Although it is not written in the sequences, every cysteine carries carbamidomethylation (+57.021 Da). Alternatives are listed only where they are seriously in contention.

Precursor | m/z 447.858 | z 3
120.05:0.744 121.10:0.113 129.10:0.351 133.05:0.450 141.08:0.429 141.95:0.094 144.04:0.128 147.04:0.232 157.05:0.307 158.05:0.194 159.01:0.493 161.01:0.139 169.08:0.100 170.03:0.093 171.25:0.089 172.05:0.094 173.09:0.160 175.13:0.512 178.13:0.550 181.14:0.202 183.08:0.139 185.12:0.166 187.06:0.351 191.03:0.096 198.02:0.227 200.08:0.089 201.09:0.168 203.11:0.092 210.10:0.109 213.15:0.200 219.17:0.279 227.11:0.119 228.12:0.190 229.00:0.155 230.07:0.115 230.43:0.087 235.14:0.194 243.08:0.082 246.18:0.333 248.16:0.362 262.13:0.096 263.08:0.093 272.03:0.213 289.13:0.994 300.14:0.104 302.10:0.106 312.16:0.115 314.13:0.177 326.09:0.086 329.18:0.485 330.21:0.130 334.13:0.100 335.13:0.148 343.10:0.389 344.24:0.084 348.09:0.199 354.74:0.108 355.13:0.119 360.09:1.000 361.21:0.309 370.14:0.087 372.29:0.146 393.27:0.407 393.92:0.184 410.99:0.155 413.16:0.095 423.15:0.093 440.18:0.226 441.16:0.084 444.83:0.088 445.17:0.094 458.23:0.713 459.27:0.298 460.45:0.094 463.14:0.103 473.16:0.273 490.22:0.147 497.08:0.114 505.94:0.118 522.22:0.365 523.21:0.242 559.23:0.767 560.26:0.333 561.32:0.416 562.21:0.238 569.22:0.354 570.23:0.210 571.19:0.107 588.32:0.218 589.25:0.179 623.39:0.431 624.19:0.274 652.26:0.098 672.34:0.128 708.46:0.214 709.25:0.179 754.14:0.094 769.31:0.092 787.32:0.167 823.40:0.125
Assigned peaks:
a1 133.05
y1 175.13
y2 246.18
b2 289.13
y5++ 312.16
b3-NH3 343.10
b3 or b6++ 360.09
y3 393.27
b4 473.16
y4 522.22
b5 588.32
y5 623.39
Matches:
1) CQALDMTEM(+15.99)AR [almost certain]
Molecular formula: C51H88N16O20S3
Calculated monoisotopic mass: 1340.5523 Da
Explained intensity: 24%
Backbone bonds with an ion: 8 of 10
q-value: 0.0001
Species: Mus musculus
Neutral mass: 1340.552 Da

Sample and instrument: Biological source: Mus musculus. For digestion, trypsin was used. Fragments were measured at unit resolution, so match them within 0.5 m/z.